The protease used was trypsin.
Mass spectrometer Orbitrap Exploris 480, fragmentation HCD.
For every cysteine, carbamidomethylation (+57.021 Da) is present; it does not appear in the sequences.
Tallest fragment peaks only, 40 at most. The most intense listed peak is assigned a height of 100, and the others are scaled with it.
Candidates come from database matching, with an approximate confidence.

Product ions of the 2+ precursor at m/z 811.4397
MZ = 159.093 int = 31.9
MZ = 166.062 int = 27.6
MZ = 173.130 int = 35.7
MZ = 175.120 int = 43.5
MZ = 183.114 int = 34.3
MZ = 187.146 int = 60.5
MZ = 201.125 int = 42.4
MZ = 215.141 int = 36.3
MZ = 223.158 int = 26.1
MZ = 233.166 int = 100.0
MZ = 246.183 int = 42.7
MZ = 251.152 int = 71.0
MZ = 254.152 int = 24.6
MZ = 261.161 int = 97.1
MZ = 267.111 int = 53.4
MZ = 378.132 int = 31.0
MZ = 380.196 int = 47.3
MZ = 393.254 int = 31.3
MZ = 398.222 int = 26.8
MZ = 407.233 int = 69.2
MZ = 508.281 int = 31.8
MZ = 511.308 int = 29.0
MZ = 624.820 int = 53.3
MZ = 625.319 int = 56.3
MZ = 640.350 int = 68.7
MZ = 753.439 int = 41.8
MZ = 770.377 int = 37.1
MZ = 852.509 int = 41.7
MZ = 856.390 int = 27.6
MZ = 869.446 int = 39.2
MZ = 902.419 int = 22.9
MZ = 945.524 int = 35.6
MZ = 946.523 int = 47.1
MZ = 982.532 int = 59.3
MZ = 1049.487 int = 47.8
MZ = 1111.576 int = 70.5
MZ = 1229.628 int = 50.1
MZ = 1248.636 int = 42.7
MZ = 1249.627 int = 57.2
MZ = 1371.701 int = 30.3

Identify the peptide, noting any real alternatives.
FLIHEIVFDDFVK, probability 99%

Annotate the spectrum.
internal IH-CO 223.158, a(2) 233.166, y(2) 246.183, internal IH 251.152, b(2) 261.161, internal HE 267.111, internal FDD 378.132, internal IHE 380.196, y(3) 393.254, y(4) 508.281, b(4) 511.308, y(10)^2+ 624.820, y(10)^2+ 13C 625.319, b(5) 640.350, b(6) 753.439, y(6) 770.377, b(7) 852.509, y(7) 869.446, y(8) 982.532, y(9) 1111.576, b(10) 1229.628, y(10) 1248.636

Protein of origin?
Succinate-semialdehyde dehydrogenase, mitochondrial (A0A8R1WP59), residues 322 to 334.